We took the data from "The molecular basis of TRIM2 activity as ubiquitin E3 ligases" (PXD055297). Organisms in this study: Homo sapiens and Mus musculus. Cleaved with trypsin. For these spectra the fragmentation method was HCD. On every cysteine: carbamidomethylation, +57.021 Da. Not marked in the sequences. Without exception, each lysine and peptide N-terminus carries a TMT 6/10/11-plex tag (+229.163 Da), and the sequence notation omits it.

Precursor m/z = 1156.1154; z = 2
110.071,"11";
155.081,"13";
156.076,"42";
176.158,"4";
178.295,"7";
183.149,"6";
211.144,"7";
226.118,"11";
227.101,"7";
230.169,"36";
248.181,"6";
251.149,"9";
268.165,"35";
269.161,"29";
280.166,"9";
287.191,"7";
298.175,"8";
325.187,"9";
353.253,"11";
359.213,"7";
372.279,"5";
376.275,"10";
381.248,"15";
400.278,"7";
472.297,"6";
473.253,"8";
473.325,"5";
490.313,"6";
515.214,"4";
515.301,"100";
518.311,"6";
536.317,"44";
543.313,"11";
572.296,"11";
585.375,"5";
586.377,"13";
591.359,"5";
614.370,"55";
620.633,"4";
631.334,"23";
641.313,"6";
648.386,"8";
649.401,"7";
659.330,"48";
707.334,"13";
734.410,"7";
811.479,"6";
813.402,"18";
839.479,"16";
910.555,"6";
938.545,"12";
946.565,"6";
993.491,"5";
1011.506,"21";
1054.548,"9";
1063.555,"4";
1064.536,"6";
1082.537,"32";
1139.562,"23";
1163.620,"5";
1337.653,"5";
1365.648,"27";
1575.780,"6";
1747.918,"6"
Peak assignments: 156.076 (y1); 269.161 (y2); 536.317 (y5); 649.401 (y6); 946.565 (y9); 287.191 (b1); 572.296 (b6); 659.330 (b7); 813.402 (b9); 1011.506 (b11); 1082.537 (b12); 1139.562 (b13); 1365.648 (b15); 1575.780 (b17); 251.149 (y2-H2O); 641.313 (b7-H2O); 993.491 (b11-H2O); 1064.536 (b12-H2O); 631.334 (a7); 1054.548 (a12); 1337.653 (a15); 226.118 (AGP internal); 268.165 (LPG internal); 280.166 (PLS-H2O internal); 298.175 (PLS internal); 381.248 (LPGI internal); 110.071 (imm. H); 230.169 (tag ion)
First choice: GGGGGGSPGPTAGPEPLSLPGILH
Certainty: 99%
PTMs: only the fixed ones; Molecular formula: C99[13C]4H164N27[15N]O32; Calculated mass: 2310.2171 Da; Precursor mass error: -0.4 ppm; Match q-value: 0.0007; Specificity: one end was not made by the enzyme